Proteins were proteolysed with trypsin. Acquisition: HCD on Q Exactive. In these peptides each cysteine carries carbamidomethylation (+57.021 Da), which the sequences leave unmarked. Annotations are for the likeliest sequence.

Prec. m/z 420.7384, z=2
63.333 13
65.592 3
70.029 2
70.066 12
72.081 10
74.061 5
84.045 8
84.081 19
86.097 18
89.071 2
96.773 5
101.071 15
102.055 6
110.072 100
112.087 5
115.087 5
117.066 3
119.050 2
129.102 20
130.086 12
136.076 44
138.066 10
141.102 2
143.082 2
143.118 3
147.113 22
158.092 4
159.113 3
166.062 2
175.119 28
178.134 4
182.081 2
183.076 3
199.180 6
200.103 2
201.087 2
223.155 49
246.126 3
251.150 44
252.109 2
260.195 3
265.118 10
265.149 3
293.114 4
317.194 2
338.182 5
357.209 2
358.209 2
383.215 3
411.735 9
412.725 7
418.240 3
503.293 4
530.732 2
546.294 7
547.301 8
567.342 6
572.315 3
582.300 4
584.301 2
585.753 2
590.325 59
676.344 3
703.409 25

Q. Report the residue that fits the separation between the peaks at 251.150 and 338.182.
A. The match is serine (S): gap 87.032, residue mass 87.032.

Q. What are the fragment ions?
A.
  72.08 Imm-V
  74.06 Imm-T
  84.05 Imm-Q-NH3
  86.10 Imm-L/I
  101.07 Imm-Q
  110.07 Imm-H
  112.09 Imm-R-NH3
  158.09 y1-NH3
  175.12 y1
  223.16 a2
  251.15 b2
  338.18 b3
  358.21 y3-NH3
  411.74 parent-H2O++
  503.29 y4
  572.32 y5-H2O
  590.33 y5
  703.41 y6

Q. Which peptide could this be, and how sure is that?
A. HLSQTVR
Probability: 90%

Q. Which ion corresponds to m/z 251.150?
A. The signal at m/z 251.150 corresponds to b2, namely the first 2 residues (HL), charge 1+.

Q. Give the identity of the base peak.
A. The peak at m/z 110.072 is assigned to Imm-H, which represents the immonium ion of histidine.